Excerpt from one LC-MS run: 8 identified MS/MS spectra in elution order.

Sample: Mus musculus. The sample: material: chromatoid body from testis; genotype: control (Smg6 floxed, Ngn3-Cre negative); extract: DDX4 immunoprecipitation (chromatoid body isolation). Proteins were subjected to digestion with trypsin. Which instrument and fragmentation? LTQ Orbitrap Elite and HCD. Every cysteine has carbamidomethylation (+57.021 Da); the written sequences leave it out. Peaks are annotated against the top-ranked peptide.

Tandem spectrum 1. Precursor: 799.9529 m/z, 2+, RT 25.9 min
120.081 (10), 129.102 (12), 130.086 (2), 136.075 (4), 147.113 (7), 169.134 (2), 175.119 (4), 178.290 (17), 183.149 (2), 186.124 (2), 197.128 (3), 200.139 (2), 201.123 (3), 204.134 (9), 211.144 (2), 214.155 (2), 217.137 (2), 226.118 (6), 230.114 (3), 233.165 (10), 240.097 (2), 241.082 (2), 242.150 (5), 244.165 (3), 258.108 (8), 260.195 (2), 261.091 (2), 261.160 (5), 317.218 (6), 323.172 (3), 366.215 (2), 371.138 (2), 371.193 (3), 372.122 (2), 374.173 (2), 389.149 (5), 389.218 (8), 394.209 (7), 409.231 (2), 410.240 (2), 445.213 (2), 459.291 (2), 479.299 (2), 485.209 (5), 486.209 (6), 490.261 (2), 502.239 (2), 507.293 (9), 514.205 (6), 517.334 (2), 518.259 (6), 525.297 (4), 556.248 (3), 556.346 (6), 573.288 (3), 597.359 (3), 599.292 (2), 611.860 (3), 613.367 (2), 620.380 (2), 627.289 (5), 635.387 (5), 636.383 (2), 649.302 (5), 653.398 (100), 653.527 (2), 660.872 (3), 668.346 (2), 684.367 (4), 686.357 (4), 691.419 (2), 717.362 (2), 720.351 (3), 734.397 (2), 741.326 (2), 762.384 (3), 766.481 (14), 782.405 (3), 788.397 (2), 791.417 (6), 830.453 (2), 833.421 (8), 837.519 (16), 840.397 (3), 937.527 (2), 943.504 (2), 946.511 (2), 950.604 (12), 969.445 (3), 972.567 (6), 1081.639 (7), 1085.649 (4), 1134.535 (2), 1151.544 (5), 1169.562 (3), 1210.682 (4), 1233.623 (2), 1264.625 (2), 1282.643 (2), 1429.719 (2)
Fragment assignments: y_1 +K = 147.113, y_2 +I = 260.195, y_4 +QA = 459.291, y_5 +P = 556.346, y_6 +P = 653.398, y_7 +I = 766.481, y_8 +A = 837.519, y_9 +L = 950.604, y_10 +M = 1081.639, y_11 +E = 1210.682, b_2 +FL = 261.160, b_3 +Q = 389.218, b_4 +E = 518.259, b_5 +M = 649.302, b_6 +L = 762.384, b_7 +A = 833.421, b_8 +I = 946.511, y_1-H2O = 129.102, y_1-NH3 = 130.086, y_12-H2O++ = 660.872, a_2 = 233.165, int IP-CO = 183.149, int IP = 211.144, int LQ-CO = 214.155, int PQ = 226.118, int QE-CO = 230.114, int QE-H2O = 240.097, int LQ = 242.150, int QE = 258.108, int EM = 261.091, int PPQ = 323.172, int QEM-H2O = 371.138, int LQE = 371.193, int EML = 374.173, int QEM = 389.149, int PPQA = 394.209, int PQAI = 410.240, int EMLA = 445.213, int PPQAI = 507.293, immonium F = 120.081
ID: FLQEMLAIPPQAIK
Posterior probability: 99%
Error: +0.7 ppm
Bonds covered: 11 of 13
Precursor neutral mass: 1597.891 Da

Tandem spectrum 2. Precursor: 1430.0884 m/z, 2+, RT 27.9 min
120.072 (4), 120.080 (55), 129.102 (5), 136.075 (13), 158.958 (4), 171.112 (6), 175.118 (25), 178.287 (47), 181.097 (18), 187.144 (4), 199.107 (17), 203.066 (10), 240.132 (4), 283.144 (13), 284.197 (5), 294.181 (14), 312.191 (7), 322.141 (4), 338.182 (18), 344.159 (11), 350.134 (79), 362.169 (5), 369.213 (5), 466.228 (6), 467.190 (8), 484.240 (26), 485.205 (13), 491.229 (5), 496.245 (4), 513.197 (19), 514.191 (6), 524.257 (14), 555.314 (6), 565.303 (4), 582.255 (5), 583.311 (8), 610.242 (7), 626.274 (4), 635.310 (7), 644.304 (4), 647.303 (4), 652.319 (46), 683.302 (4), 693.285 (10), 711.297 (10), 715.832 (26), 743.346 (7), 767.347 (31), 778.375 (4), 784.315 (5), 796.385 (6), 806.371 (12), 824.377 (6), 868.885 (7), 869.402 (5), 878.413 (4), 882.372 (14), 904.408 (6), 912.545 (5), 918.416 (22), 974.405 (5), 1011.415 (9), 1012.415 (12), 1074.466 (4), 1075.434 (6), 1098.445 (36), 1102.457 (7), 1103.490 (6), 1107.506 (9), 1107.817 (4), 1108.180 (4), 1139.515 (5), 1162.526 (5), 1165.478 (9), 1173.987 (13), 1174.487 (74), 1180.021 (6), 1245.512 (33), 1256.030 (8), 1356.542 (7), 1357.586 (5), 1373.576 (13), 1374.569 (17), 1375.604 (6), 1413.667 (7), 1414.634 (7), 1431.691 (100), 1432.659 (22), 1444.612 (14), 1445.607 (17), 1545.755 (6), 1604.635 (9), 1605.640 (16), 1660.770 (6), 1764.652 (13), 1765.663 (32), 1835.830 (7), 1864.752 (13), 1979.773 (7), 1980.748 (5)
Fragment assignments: y_1 +R = 175.118, y_2 +Y = 338.182, y_3 +W = 524.257, y_4 +Q = 652.319, y_5 +D = 767.347, y_6 +D = 882.372, y_7 +E = 1011.415, y_8 +S = 1098.445, y_9 +F = 1245.512, y_10 +Q = 1373.576, y_11 +A = 1444.612, y_12 +C = 1604.635, y_13 +C = 1764.652, y_19++ = 1173.987, b_2 +SD = 203.066, b_3 +F = 350.134, b_4 +Y = 513.197, b_5 +P = 610.242, b_6 +T = 711.297, b_7 +I = 824.377, y_10-NH3 = 1356.542, y_19-NH3++ = 1165.478, b_6-H2O = 693.285, b_7-H2O = 806.371, a_3 = 322.141, a_4 = 485.205, a_5 = 582.255, a_6 = 683.302, a_7 = 796.385, int PTI-H2O = 294.181, int PTI = 312.191, int YPT-H2O = 344.159, int YPT = 362.169, int PTIG = 369.213, int PTIGD = 484.240, int PTIGDV = 583.311, immonium F = 120.080, immonium Y = 136.075, y_10 13C = 1374.569, y_11 13C = 1445.607, y_12 13C = 1605.640
ID: SDFYPTIGDVCCAQFSEDDQWYR
Posterior probability: 99%
Error: +1.2 ppm
Bonds covered: 19 of 22
Precursor neutral mass: 2858.162 Da

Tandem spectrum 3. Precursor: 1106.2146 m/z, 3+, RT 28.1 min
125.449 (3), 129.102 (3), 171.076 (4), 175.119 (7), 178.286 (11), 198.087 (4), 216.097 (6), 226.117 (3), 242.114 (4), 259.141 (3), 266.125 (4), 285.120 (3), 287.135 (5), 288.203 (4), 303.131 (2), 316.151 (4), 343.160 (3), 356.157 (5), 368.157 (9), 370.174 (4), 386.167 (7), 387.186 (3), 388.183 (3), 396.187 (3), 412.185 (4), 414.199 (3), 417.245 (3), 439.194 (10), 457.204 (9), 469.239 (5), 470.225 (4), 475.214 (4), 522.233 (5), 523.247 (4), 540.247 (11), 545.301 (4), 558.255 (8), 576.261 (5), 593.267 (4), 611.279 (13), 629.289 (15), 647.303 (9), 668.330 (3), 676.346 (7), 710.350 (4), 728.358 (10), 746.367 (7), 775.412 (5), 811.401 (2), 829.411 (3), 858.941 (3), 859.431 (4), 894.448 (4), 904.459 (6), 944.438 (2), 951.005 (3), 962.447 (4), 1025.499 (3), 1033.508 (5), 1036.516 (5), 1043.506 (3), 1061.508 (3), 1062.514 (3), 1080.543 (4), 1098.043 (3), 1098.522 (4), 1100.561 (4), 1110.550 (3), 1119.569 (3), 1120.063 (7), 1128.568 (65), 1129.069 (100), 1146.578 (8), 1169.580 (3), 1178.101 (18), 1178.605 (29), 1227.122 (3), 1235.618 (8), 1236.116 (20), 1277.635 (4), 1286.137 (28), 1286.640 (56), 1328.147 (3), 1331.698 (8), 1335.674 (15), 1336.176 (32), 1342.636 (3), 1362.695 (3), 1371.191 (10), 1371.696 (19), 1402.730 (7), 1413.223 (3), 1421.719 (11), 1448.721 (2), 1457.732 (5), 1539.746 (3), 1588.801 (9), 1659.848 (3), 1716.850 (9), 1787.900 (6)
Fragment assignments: y_1 +R = 175.119, y_2 +L = 288.203, y_3 +E = 417.245, y_4 +Q = 545.301, y_5 +M = 676.346, y_6 +V = 775.412, y_7 +E = 904.459, y_8 +E = 1033.508, y_9 +L = 1146.578, y_11 +GK = 1331.698, y_12 +A = 1402.730, y_14 +GE = 1588.801, y_15 +A = 1659.848, y_16 +G = 1716.850, y_16++ = 858.941, y_17 +A = 1787.900, y_17++ = 894.448, y_18++ +L = 951.005, y_20++ +GN = 1036.516, y_22++ +PS = 1128.568, y_23++ +V = 1178.101, y_24++ +D = 1235.618, y_25++ +T = 1286.137, y_26++ +V = 1335.674, y_27++ +A = 1371.191, y_28++ +T = 1421.719, b_3 +SGA = 216.097, b_4 +S = 303.131, b_6 +TA = 475.214, b_7 +T = 576.261, b_8 +A = 647.303, b_9 +V = 746.367, b_11 +TD = 962.447, b_12 +V = 1061.508, y_22-H2O++ = 1119.569, y_22-NH3++ = 1120.063, y_23-NH3++ = 1169.580, y_25-NH3++ = 1277.635, y_27-NH3++ = 1362.695, y_28-NH3++ = 1413.223, y_29-NH3++ = 1448.721, b_3-H2O = 198.087, b_4-H2O = 285.120, b_5-H2O = 386.167, b_6-H2O = 457.204, b_7-H2O = 558.255, b_8-H2O = 629.289, b_9-H2O = 728.358, b_10-H2O = 829.411, b_11-H2O = 944.438, b_12-H2O = 1043.506, int PSG = 242.114, int VTD = 316.151, int PSGN = 356.157, int AVTD = 387.186, int PSGNL = 469.239, b_12 13C = 1062.514, y_22++ 13C = 1129.069, y_23++ 13C = 1178.605, y_24++ 13C = 1236.116, y_25++ 13C = 1286.640, y_26++ 13C = 1336.176, y_27++ 13C = 1371.696
ID: SGASTATAVTDVPSGNLAGAGEAGKLEEVMQELR
Posterior probability: 99%
Error: -1.0 ppm
Bonds covered: 26 of 33
Precursor neutral mass: 3315.622 Da

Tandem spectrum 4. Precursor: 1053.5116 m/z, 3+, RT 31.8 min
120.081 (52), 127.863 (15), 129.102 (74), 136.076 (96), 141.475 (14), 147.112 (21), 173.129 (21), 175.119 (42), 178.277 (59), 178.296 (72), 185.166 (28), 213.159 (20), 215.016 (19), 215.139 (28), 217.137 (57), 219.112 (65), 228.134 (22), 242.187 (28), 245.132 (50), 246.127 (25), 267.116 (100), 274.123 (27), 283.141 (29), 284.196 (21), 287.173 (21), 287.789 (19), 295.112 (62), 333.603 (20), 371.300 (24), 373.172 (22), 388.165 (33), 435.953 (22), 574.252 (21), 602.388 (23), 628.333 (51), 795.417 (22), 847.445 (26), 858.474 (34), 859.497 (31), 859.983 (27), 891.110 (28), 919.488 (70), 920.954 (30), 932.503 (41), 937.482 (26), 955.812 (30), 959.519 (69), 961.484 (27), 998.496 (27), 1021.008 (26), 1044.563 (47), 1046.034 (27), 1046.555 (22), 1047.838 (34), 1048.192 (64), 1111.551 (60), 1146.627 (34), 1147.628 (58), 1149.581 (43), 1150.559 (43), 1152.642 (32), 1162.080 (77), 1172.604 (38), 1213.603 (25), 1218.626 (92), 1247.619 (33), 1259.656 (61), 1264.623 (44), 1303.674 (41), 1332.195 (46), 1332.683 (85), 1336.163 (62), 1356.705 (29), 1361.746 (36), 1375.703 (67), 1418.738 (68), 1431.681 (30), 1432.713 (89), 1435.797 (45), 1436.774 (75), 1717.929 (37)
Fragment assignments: y_1 +K = 147.112, y_8 = 919.488, y_10 +TE = 1149.581, y_11 +D = 1264.623, y_18++ = 1046.034, y_19++ +M = 1111.551, y_20++ +T = 1162.080, y_21++ +L = 1218.626, y_23++ +GL = 1303.674, y_24++ +G = 1332.195, y_25++ +S = 1375.703, y_26++ +N = 1432.713, b_2 +YM = 295.112, y_1-H2O = 129.102, y_16-NH3++ = 937.482, a_2 = 267.116, precursor-NH3+++ = 1047.838, int GGL = 228.134, int GLL = 284.196, immonium Y = 136.076
ID: YMNSGGLLTMSLERDLLDTEPMKELSSK
Posterior probability: 90%
Error: -6.8 ppm
Bonds covered: 12 of 27
Precursor neutral mass: 3157.513 Da

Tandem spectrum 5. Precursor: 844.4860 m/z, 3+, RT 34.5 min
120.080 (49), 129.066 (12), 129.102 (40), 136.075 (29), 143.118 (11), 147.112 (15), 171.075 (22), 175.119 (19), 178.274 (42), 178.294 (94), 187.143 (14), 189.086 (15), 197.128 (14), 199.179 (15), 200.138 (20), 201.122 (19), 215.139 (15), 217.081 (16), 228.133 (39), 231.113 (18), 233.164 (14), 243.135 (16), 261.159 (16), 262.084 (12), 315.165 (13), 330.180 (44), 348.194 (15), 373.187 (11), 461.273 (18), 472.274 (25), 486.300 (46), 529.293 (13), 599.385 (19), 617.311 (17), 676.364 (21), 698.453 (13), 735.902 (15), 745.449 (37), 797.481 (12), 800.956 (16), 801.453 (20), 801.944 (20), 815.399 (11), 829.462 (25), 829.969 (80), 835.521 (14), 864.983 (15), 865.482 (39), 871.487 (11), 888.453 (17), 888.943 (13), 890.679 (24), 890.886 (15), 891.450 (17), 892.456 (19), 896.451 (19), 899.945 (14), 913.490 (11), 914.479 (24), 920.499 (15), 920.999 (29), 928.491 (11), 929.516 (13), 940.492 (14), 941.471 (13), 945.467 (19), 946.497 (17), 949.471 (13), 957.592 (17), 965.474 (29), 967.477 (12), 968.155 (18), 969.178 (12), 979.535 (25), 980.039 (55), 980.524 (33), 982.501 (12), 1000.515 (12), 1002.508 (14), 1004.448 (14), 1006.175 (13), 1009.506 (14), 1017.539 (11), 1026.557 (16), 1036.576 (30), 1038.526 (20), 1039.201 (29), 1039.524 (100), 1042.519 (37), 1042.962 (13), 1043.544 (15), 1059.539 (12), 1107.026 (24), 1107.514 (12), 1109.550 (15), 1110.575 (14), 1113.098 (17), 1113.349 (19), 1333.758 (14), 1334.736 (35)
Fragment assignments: y_1 +R = 175.119, y_4 +PTL = 486.300, y_5 +I = 599.385, y_6 +V = 698.453, y_7 +H = 835.521, y_12 = 1333.758, y_15++ +PAV = 800.956, y_16++ +G = 829.462, y_17++ +A = 864.983, y_19++ +TQ = 979.535, b_3 +FTV = 348.194, b_4 +L = 461.273, y_18-NH3++ = 920.499, b_2-H2O = 231.113, b_3-H2O = 330.180, b_9-NH3 = 914.479, immonium F = 120.080, y_15++ 13C = 801.453, y_18-NH3++ 13C = 920.999, y_19++ 13C = 980.039
ID: FTVLLTQAGPAVGEALQHVIPTLR
Posterior probability: 99%
Error: +3.6 ppm
Bonds covered: 12 of 23
Precursor neutral mass: 2530.436 Da
Likely interfering peptide: NLSPVVSNELLEQAFSQFGPVEK [z=3] - y_1 = 147.112, b_2 = 228.133, b_3 = 315.165, y_4 = 472.274, y_5 = 529.293, y_6 = 676.364, y_8 = 891.450, y_9 = 1038.526, y_10 = 1109.550

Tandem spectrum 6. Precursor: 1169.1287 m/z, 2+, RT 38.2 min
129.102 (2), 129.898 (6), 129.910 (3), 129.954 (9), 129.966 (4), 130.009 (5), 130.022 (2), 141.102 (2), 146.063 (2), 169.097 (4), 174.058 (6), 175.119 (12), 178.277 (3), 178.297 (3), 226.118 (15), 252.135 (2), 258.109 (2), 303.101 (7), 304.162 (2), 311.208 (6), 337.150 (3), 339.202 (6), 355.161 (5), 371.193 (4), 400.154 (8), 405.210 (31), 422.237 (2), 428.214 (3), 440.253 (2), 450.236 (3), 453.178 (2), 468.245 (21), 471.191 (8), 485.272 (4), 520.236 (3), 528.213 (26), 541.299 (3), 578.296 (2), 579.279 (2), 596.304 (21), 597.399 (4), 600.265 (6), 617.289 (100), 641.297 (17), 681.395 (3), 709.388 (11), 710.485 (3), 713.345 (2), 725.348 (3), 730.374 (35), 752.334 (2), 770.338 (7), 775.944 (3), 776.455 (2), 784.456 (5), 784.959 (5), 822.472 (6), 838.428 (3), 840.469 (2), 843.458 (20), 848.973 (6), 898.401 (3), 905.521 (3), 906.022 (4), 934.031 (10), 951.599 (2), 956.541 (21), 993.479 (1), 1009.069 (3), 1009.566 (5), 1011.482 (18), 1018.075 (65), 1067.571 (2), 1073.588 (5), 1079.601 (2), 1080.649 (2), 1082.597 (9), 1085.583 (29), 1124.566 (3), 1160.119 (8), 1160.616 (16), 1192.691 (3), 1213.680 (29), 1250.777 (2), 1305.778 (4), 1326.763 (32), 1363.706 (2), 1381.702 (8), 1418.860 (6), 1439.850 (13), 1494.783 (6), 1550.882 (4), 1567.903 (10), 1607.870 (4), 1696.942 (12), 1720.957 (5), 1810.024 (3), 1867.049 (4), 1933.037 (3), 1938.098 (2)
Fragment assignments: y_1 +R = 175.119, y_2 +E = 304.162, y_3 +T = 405.210, y_4 +D = 520.236, y_5 +P = 617.289, y_6 +L = 730.374, y_7 +L = 843.458, y_8 +L = 956.541, y_9 +E = 1085.583, y_10 +K = 1213.680, y_11 +L = 1326.763, y_12 +I = 1439.850, y_13 +Q = 1567.903, y_13++ = 784.456, y_14 +E = 1696.942, y_14++ = 848.973, y_15 +L = 1810.024, y_15++ = 905.521, y_16 +G = 1867.049, y_16++ = 934.031, y_17 +A = 1938.098, y_18++ +P = 1018.075, y_19++ +E = 1082.597, b_1 +[Acetyl]-M = 174.058, b_2 +E = 303.101, b_3 +P = 400.154, b_4 +A = 471.191, b_5 +G = 528.213, b_6 +L = 641.297, b_7 +E = 770.338, b_8 +Q = 898.401, b_9 +I = 1011.482, b_10 +L = 1124.566, b_12 +KE = 1381.702, b_13 +L = 1494.783, b_14 +L = 1607.870, b_15 +L = 1720.957, b_17 +PD = 1933.037, y_5-NH3 = 600.265, y_6-NH3 = 713.345, y_9-H2O = 1067.571, y_13-NH3 = 1550.882, y_13-NH3++ = 775.944, y_14-NH3++ = 840.469, y_18-H2O++ = 1009.069, y_18-NH3++ = 1009.566, y_19-H2O++ = 1073.588, b_4-H2O = 453.178, b_7-H2O = 752.334, b_9-H2O = 993.479, a_1 = 146.063, precursor-H2O++ = 1160.119, precursor-NH3++ = 1160.616, int PA-CO = 141.102, int PA = 169.097, int PAG = 226.118, int EQ = 258.109, int PAGL = 339.202, int EPAG = 355.161, int LEQ = 371.193, int GLEQ = 428.214, int PAGLE = 468.245, int PAGLEQ = 596.304, y_13++ 13C = 784.959, y_15++ 13C = 906.022
ID: [Acetyl]-MEPAGLEQILKELLLPDTER
Posterior probability: 90%
Error: +5.6 ppm
Bonds covered: 19 of 19
Precursor neutral mass: 2336.243 Da

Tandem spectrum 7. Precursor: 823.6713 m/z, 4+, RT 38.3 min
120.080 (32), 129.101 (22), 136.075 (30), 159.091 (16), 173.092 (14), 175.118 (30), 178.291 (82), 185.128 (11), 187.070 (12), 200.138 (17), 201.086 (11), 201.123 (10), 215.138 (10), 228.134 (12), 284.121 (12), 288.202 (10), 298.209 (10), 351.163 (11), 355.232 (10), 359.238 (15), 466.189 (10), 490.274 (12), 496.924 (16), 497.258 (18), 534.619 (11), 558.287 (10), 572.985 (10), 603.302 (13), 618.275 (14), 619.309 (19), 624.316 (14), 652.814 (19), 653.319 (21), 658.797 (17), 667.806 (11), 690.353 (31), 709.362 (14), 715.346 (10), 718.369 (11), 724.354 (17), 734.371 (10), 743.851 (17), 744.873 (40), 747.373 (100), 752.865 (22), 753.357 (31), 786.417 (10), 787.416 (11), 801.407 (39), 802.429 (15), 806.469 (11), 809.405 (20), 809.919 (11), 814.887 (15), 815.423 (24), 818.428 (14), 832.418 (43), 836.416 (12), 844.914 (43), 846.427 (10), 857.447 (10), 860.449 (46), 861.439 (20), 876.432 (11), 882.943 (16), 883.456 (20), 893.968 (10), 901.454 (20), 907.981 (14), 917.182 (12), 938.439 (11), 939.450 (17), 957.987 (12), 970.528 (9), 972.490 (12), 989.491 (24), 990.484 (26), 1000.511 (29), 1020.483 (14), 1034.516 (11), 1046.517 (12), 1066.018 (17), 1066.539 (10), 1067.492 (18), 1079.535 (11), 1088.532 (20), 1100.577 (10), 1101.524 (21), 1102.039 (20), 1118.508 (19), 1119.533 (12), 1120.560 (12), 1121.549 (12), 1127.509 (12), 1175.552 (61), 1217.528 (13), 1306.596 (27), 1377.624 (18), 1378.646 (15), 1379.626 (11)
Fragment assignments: y_1 +R = 175.118, y_2 +L = 288.202, y_3 +A = 359.238, y_4 +M = 490.274, y_5 +E = 619.309, y_6 +A = 690.353, y_7 +G = 747.373, y_8 +I = 860.449, y_9 +E = 989.491, y_11 +GE = 1175.552, y_12 +M = 1306.596, y_13 +A = 1377.624, y_15++ +LI = 802.429, b_2 +EA = 201.086, b_13++ = 618.275, b_14++ +V = 667.806, b_15++ +L = 724.354, b_16++ +G = 752.865, b_17++ +I = 809.405, b_18++ +A = 844.914, b_19++ +L = 901.454, b_20++ +I = 957.987, y_9-NH3 = 972.490, y_10-NH3 = 1101.524, y_19-H2O++ = 970.528, b_4-H2O = 351.163, b_5-H2O = 466.189, b_13-H2O = 1217.528, b_14-H2O++ = 658.797, b_15-H2O++ = 715.346, b_16-H2O++ = 743.851, b_18-NH3++ = 836.416, a_2 = 173.092, int GVA = 228.134, int PAD = 284.121, int IAL = 298.209, int LGIA = 355.232
ID: EAPADMGAHQGVAVLGIALIAMGEEIGAEMALR
Posterior probability: 99%
Error: +3.0 ppm
Bonds covered: 20 of 32
Precursor neutral mass: 3290.656 Da

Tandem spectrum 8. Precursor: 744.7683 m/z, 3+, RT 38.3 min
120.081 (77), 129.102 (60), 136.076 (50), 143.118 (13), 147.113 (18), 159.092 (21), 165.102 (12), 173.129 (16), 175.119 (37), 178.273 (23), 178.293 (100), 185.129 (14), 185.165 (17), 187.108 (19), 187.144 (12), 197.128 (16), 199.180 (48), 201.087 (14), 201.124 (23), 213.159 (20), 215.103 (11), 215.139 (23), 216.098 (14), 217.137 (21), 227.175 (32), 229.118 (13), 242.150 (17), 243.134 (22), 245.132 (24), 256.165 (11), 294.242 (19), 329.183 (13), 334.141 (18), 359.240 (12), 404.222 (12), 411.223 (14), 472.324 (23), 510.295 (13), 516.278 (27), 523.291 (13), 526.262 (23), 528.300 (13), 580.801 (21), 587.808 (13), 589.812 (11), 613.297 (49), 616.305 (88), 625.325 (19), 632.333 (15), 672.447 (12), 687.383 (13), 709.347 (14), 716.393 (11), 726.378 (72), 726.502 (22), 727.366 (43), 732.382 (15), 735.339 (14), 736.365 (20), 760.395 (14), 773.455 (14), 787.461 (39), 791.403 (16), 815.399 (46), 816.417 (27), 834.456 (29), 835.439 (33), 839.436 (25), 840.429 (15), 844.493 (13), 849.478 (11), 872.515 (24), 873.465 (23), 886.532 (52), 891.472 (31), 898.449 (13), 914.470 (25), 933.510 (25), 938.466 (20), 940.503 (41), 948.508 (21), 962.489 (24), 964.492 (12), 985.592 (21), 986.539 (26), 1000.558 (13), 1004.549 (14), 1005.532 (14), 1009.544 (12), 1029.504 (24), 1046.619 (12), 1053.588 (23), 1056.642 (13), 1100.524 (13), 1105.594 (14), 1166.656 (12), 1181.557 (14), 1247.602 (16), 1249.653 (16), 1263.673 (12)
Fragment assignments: y_1 +R = 175.119, y_4 +TSY = 526.262, y_5 +S = 613.297, y_6 +L = 726.378, y_8 +TL = 940.503, y_9 +L = 1053.588, y_10 +L = 1166.656, b_2 +LI = 227.175, b_5 +DSV = 528.300, y_6-NH3 = 709.347, y_15-NH3++ = 844.493, b_4-H2O = 411.223, b_5-H2O = 510.295, a_2 = 199.180, immonium Y = 136.076
ID: LIDSVPLTNLLLTLLSTSYR
Posterior probability: 90%
Error: +2.4 ppm
Bonds covered: 9 of 19
Precursor neutral mass: 2231.283 Da
Likely interfering peptide: MLIAMVDVIFADVAQPDQTR [z=3] - b_2 = 245.132, y_3 = 404.222, y_5 = 616.305, y_7 = 815.399, y_8 = 914.470, b_9 = 986.539, y_10 = 1100.524, y_11 = 1247.602